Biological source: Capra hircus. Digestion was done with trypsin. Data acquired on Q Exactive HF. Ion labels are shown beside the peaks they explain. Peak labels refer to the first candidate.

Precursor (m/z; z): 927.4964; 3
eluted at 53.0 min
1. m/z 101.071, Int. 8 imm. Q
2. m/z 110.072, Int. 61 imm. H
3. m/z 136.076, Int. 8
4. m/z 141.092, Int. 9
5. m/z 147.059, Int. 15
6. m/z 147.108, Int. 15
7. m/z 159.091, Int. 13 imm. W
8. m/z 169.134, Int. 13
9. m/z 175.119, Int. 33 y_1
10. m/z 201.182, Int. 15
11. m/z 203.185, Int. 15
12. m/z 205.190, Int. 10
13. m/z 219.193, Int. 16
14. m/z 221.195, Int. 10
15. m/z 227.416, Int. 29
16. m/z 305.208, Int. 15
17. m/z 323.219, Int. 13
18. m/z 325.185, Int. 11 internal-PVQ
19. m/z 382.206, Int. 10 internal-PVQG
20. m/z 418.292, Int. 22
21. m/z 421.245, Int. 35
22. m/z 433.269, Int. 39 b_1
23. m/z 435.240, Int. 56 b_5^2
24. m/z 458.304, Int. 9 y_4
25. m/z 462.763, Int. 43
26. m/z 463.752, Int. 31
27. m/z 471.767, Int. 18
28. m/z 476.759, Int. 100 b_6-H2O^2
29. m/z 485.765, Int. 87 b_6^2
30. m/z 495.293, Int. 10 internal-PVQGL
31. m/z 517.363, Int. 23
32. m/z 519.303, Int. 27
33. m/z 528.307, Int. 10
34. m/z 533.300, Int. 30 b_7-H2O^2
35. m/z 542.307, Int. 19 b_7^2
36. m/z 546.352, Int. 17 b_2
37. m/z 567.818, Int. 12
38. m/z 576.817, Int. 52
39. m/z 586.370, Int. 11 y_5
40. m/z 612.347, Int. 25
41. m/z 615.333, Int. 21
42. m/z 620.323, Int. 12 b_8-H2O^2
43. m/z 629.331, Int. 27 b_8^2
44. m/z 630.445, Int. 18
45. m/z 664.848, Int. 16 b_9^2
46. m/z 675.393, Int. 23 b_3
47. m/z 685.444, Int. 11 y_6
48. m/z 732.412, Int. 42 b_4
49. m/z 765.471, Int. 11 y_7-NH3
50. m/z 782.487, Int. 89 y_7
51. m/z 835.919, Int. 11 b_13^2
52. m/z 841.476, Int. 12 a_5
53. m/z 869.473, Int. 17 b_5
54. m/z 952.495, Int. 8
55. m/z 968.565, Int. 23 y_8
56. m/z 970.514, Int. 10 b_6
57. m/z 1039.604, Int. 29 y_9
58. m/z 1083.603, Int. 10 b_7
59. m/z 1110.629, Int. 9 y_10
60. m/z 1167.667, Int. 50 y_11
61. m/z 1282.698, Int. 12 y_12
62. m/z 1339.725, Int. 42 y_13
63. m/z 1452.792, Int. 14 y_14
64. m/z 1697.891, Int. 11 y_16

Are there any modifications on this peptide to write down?
Yes, it is modified: an iTRAQ 8-plex tag on the N-terminus and propionamide on C8.

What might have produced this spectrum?
[iTRAQ8plex]-QIEGHTIC[Propionamide]ALGDGAAWPVQGLIR
How sure: highly likely, 90%